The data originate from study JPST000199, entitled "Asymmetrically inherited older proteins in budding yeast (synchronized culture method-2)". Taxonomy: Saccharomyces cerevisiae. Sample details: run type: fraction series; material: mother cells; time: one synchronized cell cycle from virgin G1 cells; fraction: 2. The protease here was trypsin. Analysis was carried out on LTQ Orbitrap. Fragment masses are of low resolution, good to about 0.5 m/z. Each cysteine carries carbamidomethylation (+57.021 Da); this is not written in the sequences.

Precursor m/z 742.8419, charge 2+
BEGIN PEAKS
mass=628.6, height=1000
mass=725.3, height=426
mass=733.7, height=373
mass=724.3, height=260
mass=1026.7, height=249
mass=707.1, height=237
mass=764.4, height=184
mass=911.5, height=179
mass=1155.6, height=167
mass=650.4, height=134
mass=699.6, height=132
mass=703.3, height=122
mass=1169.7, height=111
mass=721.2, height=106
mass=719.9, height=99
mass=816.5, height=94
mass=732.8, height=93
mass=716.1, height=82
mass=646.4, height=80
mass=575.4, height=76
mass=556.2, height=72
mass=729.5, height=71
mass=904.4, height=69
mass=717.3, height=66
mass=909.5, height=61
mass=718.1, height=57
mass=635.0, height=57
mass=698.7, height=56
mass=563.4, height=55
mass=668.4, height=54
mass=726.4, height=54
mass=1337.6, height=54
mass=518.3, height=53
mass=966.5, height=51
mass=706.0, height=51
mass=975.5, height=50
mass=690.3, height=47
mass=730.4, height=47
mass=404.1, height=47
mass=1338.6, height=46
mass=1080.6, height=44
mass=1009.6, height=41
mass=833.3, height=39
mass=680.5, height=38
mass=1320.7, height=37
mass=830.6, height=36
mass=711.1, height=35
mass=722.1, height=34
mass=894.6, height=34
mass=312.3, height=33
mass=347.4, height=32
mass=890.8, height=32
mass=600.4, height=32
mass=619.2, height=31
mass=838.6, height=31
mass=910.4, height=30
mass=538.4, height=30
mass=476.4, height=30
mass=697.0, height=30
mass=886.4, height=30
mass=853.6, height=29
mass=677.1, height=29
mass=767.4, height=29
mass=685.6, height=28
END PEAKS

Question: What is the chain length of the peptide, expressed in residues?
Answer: 13 residues long.

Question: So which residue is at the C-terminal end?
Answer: Lysine, i.e. K.

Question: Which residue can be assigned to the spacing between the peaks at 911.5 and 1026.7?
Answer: Spacing 115.2 -> aspartate (D), residue mass 115.0.

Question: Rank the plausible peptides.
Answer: ESIEDFNSSESIK (99%)

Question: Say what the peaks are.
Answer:
733.7	parent-H2O 2+
1026.7	y9
764.4	y7
911.5	y8
1155.6	y10
650.4	y6
703.3	b6-H2O
721.2	b6
556.2	b5-H2O
904.4	b8-H2O
635.0	y11 2+
563.4	y5
1337.6	y12-H2O
1320.7	b12-H2O
722.1	b6 isotope
312.3	b3-H2O
347.4	y3
476.4	y4

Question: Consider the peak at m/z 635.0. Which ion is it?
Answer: What appears at m/z 635.0 is y11 2+, namely the last 11 residues (IEDFNSSESIK), charge 2+.

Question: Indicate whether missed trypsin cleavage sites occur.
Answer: Zero.